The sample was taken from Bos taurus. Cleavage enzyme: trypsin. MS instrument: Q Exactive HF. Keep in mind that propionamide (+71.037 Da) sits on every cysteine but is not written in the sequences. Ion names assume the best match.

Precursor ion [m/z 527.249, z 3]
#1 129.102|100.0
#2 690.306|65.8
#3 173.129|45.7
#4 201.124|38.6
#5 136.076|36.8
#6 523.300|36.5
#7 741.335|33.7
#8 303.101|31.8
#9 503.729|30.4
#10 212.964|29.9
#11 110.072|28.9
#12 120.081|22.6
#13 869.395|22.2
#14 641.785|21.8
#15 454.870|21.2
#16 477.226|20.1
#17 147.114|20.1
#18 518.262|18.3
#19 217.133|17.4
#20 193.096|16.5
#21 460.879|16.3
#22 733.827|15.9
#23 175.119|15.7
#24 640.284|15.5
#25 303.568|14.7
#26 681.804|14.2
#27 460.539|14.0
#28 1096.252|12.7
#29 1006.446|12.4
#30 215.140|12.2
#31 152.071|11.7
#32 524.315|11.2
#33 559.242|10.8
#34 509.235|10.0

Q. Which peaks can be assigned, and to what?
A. {"y1 +R": 175.119, "y3 +CQ": 477.226, "y4 +Y": 640.284, "y5 +T": 741.335, "y6 +Q": 869.395, "y7 +H": 1006.446, "y7²⁺": 503.729, "y9²⁺ +FE": 641.785, "y10²⁺ +P": 690.306, "y11²⁺ +S": 733.827, "b2 +IS": 201.124, "y8-H2O²⁺": 559.242, "y10-NH3²⁺": 681.804, "a2": 173.129, "immonium H": 110.072, "immonium F": 120.081, "immonium Y": 136.076}

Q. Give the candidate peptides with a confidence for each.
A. {"ISPFEHQTYCQR": 0.99}

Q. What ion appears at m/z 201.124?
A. The signal at m/z 201.124 corresponds to b2, namely the first 2 residues (IS), charge 1+.

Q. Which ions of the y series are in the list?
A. y1, y3, y4, y5, y6, y7, y9, y10 and y11.

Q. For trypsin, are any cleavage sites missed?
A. No, none.

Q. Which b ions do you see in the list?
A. b2.